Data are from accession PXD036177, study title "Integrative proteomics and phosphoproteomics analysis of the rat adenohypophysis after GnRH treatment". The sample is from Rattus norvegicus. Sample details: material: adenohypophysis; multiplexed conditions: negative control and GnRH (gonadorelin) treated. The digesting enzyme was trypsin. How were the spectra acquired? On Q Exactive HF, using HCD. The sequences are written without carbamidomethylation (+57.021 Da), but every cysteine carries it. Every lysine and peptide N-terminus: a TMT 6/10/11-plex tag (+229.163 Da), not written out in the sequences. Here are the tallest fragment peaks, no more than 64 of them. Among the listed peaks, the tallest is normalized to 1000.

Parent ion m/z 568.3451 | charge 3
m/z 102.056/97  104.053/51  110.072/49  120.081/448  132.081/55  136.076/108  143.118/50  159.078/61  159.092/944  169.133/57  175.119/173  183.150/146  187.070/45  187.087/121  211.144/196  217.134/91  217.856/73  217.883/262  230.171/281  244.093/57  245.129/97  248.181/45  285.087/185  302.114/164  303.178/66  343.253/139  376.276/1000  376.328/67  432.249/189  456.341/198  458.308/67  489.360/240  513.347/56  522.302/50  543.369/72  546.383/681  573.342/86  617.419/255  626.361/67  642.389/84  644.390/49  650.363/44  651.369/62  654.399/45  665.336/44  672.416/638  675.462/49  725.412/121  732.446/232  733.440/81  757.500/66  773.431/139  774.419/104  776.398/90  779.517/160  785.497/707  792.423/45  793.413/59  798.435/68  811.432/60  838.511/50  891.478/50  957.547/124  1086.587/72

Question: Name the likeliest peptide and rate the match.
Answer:
1) LISELWDAGIK (prob. 0.99)

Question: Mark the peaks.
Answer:
- 376.276: y1
- 159.092: immonium W
- 785.497: b5
- 546.383: y3
- 672.416: b4
- 230.171: intact tag
- 617.419: y4
- 489.360: y2
- 732.446: y5
- 456.341: b2
- 302.114: internal WD
- 343.253: b1
- 102.056: immonium E
- 543.369: b3
- 757.500: a5
- 159.078: internal DA-CO
- 244.093: internal DAG
- 187.070: internal DA
- 654.399: b4-H2O

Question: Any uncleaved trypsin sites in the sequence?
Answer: It has none.

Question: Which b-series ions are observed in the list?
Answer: b1, b2, b3, b4 and b5.